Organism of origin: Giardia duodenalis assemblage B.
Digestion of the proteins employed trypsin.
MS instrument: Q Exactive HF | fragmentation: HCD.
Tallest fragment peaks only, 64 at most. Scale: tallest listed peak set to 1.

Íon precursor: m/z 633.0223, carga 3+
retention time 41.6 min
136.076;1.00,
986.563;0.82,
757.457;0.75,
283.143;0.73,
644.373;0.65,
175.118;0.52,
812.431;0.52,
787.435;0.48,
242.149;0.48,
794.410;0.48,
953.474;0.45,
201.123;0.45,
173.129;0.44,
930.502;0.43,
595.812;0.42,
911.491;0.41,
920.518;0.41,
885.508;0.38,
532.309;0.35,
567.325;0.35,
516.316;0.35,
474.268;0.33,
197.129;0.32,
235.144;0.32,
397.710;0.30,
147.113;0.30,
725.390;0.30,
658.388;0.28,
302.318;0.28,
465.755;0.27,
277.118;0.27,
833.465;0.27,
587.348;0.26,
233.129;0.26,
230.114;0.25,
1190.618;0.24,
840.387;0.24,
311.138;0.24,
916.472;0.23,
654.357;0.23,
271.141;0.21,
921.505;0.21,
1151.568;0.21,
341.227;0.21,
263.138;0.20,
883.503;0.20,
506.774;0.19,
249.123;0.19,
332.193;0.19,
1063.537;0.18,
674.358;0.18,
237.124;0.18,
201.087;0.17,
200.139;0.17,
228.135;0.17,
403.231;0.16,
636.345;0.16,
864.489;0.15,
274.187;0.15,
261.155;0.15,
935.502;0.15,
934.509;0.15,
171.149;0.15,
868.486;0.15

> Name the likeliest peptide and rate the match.
RALPESASVTQLQELVR, confident

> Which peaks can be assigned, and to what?
175.118 y1, 274.187 y2, 516.316 y4, 644.373 y5, 757.457 y6, 885.508 y7, 986.563 y8, 341.227 b3, 567.325 b5, 654.357 b6, 725.390 b7, 812.431 b8, 911.491 b9, 506.774 b10(2+), 868.486 y7-NH3, 636.345 b6-H2O, 794.410 b8-H2O, 397.710 b8-H2O(2+), 883.503 a9

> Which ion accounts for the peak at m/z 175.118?
It is y1 at m/z 175.118: the last residue (R), charge 1+.

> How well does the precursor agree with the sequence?
The m/z calculates to 633.0216, so the error is +1.2 ppm.

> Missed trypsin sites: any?
Cleavage did not occur after R1; the total is 1.

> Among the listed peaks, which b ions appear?
b3, b5, b6, b7, b8, b9 and b10.